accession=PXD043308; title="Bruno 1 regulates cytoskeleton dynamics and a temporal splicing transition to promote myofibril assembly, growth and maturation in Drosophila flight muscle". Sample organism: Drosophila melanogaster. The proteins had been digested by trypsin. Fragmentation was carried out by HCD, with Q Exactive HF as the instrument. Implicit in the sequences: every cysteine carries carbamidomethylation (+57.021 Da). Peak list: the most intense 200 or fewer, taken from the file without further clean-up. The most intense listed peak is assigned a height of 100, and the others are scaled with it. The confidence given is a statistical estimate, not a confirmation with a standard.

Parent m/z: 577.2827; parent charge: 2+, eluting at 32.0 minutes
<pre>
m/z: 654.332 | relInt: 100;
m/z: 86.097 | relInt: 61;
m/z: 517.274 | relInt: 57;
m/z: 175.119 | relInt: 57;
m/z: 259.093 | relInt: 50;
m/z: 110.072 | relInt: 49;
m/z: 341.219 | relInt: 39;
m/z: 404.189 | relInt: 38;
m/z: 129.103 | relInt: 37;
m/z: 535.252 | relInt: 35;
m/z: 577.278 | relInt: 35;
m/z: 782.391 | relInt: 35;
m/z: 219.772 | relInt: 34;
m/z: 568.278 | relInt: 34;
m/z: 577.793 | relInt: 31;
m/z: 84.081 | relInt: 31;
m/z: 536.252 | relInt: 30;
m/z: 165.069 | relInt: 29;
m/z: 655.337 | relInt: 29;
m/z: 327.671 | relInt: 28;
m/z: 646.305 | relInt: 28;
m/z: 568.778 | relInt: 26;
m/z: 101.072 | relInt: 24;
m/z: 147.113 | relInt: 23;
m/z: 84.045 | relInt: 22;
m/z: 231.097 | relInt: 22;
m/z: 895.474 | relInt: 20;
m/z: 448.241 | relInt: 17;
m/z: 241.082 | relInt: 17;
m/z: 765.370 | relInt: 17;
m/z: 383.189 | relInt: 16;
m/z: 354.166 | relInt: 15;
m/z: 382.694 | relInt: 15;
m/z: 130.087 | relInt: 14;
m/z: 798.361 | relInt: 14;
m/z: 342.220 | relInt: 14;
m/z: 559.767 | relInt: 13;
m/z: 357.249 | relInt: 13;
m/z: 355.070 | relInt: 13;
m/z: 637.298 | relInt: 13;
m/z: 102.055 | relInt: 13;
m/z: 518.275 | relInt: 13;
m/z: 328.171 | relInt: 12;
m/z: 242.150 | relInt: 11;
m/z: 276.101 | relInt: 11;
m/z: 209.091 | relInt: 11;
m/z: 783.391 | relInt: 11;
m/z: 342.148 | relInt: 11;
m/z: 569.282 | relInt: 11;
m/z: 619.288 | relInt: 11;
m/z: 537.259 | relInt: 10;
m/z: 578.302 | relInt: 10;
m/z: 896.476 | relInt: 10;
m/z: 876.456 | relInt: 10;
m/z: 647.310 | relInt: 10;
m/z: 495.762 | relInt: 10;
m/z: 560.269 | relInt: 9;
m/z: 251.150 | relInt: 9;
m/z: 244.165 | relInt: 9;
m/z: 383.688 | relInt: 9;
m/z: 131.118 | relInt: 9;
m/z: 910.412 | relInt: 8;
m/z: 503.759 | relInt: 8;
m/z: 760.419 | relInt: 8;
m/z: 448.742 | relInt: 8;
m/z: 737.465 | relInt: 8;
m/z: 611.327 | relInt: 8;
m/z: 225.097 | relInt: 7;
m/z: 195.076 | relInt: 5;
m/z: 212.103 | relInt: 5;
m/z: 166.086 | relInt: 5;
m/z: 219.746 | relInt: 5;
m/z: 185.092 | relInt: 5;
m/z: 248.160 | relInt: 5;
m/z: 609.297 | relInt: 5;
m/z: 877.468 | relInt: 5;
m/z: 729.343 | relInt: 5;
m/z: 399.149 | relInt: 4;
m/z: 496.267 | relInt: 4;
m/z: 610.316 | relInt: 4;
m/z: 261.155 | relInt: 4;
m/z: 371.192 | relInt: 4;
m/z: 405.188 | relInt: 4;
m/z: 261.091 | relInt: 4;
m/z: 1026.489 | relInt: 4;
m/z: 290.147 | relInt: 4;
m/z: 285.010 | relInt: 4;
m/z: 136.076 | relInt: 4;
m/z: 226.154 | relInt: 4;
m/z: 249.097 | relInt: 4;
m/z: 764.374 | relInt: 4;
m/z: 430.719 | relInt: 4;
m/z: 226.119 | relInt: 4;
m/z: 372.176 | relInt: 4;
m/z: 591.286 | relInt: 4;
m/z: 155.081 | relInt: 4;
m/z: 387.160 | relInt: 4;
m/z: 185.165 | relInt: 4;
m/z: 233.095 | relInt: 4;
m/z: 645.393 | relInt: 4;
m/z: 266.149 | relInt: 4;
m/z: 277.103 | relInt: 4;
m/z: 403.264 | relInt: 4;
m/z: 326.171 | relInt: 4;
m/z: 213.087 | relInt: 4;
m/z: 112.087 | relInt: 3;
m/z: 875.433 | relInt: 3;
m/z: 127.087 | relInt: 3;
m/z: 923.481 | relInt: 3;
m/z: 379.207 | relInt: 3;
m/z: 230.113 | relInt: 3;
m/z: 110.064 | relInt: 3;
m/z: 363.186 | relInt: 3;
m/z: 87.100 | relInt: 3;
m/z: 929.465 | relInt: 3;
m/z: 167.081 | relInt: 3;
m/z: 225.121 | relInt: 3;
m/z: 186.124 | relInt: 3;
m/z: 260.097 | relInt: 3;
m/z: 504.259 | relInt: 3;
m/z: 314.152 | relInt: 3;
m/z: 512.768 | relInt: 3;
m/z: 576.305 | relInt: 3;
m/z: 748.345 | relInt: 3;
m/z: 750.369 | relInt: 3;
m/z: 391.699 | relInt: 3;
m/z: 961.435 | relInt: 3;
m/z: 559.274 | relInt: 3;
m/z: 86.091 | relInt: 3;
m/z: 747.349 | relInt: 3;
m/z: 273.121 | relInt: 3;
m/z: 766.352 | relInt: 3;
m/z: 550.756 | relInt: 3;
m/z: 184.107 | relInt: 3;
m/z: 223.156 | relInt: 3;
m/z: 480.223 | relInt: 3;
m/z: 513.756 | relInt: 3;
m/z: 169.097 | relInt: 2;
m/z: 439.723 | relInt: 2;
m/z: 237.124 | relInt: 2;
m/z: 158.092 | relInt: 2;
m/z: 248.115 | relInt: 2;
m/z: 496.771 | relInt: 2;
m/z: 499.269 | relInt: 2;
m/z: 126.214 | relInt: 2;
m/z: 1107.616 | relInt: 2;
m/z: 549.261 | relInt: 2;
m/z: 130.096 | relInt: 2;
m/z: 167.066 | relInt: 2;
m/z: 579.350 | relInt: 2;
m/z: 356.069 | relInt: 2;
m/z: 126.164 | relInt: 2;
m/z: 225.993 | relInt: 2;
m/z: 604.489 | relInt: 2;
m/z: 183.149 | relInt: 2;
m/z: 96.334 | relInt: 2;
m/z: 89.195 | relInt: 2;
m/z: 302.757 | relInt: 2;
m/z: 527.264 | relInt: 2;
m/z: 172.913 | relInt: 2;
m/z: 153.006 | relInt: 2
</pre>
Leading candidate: EELQHLNDR (prob. 99%)
Mods: none; Theoretical neutral mass: 1152.5523 Da; Error: -1.3 ppm; Matched intensity: 54%; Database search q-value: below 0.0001; Species: Drosophila melanogaster; Neutral mass: 1152.551 Da; Stretches of unproven order: none
Fragment ions:
- 175.119: y1
- 290.147: y2
- 404.189: y3
- 517.274: y4
- 654.332: y5
- 327.671: y5^2
- 782.391: y6
- 391.699: y6^2
- 895.474: y7
- 448.241: y7^2
- 512.768: y8^2
- 259.093: b2
- 372.176: b3
- 637.298: b5
- 750.369: b6
- 158.092: y1-17
- 273.121: y2-17
- 387.160: y3-17
- 499.269: y4-18
- 764.374: y6-18
- 765.370: y6-17
- 382.694: y6-18^2
- 383.189: y6-17^2
- 439.723: y7-17^2
- 503.759: y8-18^2
- 241.082: b2-18
- 354.166: b3-18
- 619.288: b5-18
- 961.435: b8-18
- 102.055: a1
- 231.097: a2
- 609.297: a5
- 568.278: p-18^2
- 223.156: int. HL-28
- 242.150: int. LQ
- 251.150: int. HL
- 371.192: int. ELQ
- 379.207: int. LQH
- 480.223: int. HLND
- 84.045: Imm-E-18
- 86.097: Imm-L/I
- 101.072: Imm-Q
- 110.072: Imm-H
- 112.087: Imm-R-17
- 87.100: Imm-L/I M+1
- 260.097: b2 M+1
- 328.171: y5^2 M+1
- 383.688: y6-17^2 M+1
- 405.188: y3 M+1
- 448.742: y7^2 M+1
- 504.259: y8-18^2 M+1
- 518.275: y4 M+1
- 568.778: p-18^2 M+1
- 569.282: p-18^2 M+2
- 655.337: y5 M+1
- 783.391: y6 M+1
- 896.476: y7 M+1